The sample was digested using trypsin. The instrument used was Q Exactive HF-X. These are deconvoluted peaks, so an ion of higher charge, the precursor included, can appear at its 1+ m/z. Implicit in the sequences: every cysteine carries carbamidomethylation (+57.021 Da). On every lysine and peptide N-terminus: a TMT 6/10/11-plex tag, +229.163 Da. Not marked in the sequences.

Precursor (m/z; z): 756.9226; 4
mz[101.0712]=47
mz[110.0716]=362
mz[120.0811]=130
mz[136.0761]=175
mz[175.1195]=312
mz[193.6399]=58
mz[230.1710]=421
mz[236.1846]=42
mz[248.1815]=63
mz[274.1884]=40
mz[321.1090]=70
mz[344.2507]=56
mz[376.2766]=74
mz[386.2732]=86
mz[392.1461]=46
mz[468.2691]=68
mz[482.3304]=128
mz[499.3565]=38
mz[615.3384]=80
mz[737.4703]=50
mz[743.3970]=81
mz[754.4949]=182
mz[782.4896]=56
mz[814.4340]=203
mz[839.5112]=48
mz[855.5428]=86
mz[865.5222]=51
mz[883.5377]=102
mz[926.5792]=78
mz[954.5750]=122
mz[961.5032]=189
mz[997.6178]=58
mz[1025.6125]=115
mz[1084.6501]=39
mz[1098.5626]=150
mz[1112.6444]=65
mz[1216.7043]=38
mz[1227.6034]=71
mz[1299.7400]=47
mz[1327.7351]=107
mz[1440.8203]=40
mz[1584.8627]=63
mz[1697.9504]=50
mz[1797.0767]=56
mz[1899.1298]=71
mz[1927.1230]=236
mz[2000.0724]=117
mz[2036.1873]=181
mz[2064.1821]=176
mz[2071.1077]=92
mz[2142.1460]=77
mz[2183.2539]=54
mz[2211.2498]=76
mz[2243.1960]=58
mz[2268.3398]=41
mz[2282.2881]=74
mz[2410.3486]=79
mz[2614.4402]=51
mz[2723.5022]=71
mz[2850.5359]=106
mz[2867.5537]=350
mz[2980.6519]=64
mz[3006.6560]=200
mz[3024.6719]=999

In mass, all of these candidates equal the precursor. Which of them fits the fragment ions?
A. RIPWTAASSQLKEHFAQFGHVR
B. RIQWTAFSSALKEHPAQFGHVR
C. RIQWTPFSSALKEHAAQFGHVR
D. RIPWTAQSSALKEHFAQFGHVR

It's A: RIPWTAASSQLKEHFAQFGHVR.

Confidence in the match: 99%
Interpreted peaks:
101.0712 → immonium Q
110.0716 → immonium H
120.0811 → immonium F
175.1195 → y1
193.6399 → b1++
230.1710 → intact tag
274.1884 → y2
386.2732 → b1
468.2691 → y4
482.3304 → b2-NH3
499.3565 → b2
615.3384 → y5
743.3970 → y6
754.4949 → a4
782.4896 → b4
814.4340 → y7
855.5428 → a5
865.5222 → b5-H2O
883.5377 → b5
926.5792 → a6
954.5750 → b6
961.5032 → y8
997.6178 → a7
1025.6125 → b7
1084.6501 → a8
1098.5626 → y9
1112.6444 → b8
1227.6034 → y10
1299.7400 → a10
1327.7351 → b10
1440.8203 → b11
1584.8627 → y11
1697.9504 → y12
1899.1298 → a13
1927.1230 → b13
2000.0724 → y15
2036.1873 → a14
2064.1821 → b14
2071.1077 → y16
2142.1460 → y17
2183.2539 → a15
2211.2498 → b15
2243.1960 → y18
2282.2881 → b16
2410.3486 → b17
2614.4402 → b19
3024.6719 → prec